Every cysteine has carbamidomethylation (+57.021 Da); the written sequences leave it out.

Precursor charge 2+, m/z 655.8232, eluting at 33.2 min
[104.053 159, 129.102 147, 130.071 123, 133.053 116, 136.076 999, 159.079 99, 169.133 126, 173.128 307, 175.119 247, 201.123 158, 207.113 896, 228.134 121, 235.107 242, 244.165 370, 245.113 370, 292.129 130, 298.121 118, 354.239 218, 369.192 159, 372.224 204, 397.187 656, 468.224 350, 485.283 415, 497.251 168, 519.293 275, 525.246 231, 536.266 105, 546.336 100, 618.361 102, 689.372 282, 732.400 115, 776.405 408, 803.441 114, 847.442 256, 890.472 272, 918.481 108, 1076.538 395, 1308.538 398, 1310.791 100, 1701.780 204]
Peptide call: FSGESVSSLQNR, 90%
Molecular formula: C54H87N17O21 | Explained intensity: 22% | Cleavages seen: 5 of 11 | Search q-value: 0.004 | Measured neutral mass: 1309.632 Da | Residues whose order the peaks leave open: F1-S2, V6-N11
Fragment annotation: y1 175.119, a2 207.113, b2 235.107, b3 292.129, y7 803.441, y8 890.472, y10 1076.538

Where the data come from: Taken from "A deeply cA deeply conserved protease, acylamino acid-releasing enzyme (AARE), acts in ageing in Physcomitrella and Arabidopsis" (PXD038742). Experimental condition: organism: Physcomitrella patens. Protease used: trypsin. Mass spectrometer: Q Exactive.